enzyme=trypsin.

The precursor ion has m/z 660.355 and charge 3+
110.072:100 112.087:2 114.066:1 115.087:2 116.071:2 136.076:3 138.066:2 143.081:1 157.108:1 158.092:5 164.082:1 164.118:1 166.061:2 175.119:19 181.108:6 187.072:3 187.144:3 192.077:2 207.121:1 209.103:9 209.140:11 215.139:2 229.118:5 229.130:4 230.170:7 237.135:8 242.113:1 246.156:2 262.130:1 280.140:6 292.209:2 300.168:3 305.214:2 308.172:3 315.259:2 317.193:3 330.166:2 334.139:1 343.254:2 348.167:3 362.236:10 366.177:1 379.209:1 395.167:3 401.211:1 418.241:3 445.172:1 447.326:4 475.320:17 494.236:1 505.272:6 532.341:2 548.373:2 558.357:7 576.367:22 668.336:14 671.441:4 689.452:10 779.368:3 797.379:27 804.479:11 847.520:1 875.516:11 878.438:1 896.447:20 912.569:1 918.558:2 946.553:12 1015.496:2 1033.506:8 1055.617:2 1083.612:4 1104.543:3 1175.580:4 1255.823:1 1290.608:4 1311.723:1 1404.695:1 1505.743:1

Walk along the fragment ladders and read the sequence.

From precursor m/z 660.355 and charge 3+, the neutral mass comes to 1978.043 Da.

y ladder, read from the C-terminal end, beginning with water plus a proton (19.018):
y1 175.119: +156.101 = R
y2 246.156: +71.037 = A
y3 317.193: +71.037 = A
y4 418.241: +101.048 = T
y5 505.272: +87.031 = S
y6 668.336: +163.064 = Y
y7 797.379: +129.043 = E
y8 896.447: +99.068 = V
y9 1033.506: +137.059 = H
y10 1104.543: +71.037 = A
y11 1175.580: +71.037 = A
y12 1290.608: +115.028 = a gap consistent with D
Step from the final y ion to the whole peptide (MH+): 688.44 = a stretch of undetermined residues

Here is the b series, read from the N-terminus and starting from a proton (1.007):
b1 362.236: +361.229 = G with the terminal +304.21
b2 475.320: +113.084 = L/I
b3 576.367: +101.047 = T
b4 689.452: +113.085 = L/I
b5 804.479: +115.027 = a gap consistent with D
b6 875.516: +71.037 = A
b7 946.553: +71.037 = A
b8 1083.612: +137.059 = H
b10 1311.723: +228.111 = a gap (could be D + L/I, or E + V, or M + P, in either order)

What the steps support is (tmtpro)-GLTL<gap 115.027>AAHVEYSTAAR; they leave the rest open. L is written for L/I.

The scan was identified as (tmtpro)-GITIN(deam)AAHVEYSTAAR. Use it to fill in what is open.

Gap 115.027 -> N(deam) (115.027)
Whole peptide: calculated 1978.044 Da, measured 1978.043.

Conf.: confident, 99%
Ion assignments:
175.12 y1+
246.16 y2+
317.19 y3+
418.24 y4+
505.27 y5+
668.34 y6+
797.38 y7+
896.45 y8+
1033.51 y9+
1104.54 y10+
1175.58 y11+
1290.61 y12+
362.24 b1+
475.32 b2+
576.37 b3+
689.45 b4+
804.48 b5+
875.52 b6+
946.55 b7+
1083.61 b8+
1311.72 b10+
157.11 y1-H2O+
158.09 y1-NH3+
229.13 y2-NH3+
300.17 y3-NH3+
401.21 y4-NH3+
779.37 y7-H2O+
878.44 y8-H2O+
1015.50 y9-H2O+
558.36 b3-H2O+
671.44 b4-H2O+
447.33 a2+
548.37 a3+
847.52 a6+
918.56 a7+
1055.62 a8+
115.09 internal AA-CO
143.08 internal AA
181.11 internal AH-CO
187.07 internal N(deam)A
187.14 internal IT-CO
209.10 internal AH
209.14 internal HV-CO
215.14 internal IT
229.12 internal IN(deam)
237.14 internal HV
280.14 internal AAH
308.17 internal AHV
330.17 internal TIN(deam)
348.17 internal HVE-H2O
366.18 internal HVE
379.21 internal AAHV
395.17 internal N(deam)AAH
110.07 immonium H
112.09 immonium R-NH3
136.08 immonium Y
305.21 cleaved tag